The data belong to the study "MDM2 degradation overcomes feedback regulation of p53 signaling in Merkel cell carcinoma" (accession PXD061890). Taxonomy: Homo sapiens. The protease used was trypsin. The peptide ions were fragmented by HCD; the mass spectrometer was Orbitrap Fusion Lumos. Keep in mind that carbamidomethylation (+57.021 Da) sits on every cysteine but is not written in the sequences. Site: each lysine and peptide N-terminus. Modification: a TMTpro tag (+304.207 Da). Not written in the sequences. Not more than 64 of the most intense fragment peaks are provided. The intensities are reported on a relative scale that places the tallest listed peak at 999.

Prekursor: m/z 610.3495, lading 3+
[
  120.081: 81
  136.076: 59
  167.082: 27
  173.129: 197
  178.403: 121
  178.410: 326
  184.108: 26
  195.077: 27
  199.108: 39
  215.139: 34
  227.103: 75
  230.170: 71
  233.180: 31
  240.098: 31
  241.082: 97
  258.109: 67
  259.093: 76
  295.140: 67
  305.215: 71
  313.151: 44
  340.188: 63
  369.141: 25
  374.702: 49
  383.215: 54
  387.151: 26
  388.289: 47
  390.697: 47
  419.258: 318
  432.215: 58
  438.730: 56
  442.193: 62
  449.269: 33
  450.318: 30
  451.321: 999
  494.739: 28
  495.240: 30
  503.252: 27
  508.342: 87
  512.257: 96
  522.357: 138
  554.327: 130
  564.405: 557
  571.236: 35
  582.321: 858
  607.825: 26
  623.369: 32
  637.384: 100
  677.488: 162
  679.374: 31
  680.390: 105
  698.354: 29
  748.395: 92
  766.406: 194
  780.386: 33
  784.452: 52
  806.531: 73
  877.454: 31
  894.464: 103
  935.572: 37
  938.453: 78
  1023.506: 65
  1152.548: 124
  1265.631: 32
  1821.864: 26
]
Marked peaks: 451.321 y1 | 564.405 y2 | 677.488 y3 | 806.531 y4 | 935.572 y5 | 419.258 b1 | 582.321 b2 | 679.374 b3 | 766.406 b4 | 894.464 b5 | 1023.506 b6 | 1152.548 b7 | 1265.631 b8 | 748.395 b4-H2O | 554.327 a2 | 240.098 int(QE-H2O) | 241.082 int(EE-H2O) | 258.109 int(QE) | 259.093 int(EE) | 295.140 int(PSQ-H2O) | 313.151 int(PSQ) | 369.141 int(QEE-H2O) | 387.151 int(QEE) | 442.193 int(PSQE) | 571.236 int(PSQEE) | 136.076 imm Y | 305.215 whole tag
Putative IDs:
* NYPSQEELIK | secure
Mods: only the fixed ones
Molecular formula: C70[13C]14H135N15[15N]4O25
Calculated monoisotopic mass: 1828.0228 Da
Precursor mass error: +2.1 ppm
Matched intensity: 65%
Bond coverage: 9 of 9
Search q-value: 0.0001
Species: Homo sapiens
Neutral mass: 1828.027 Da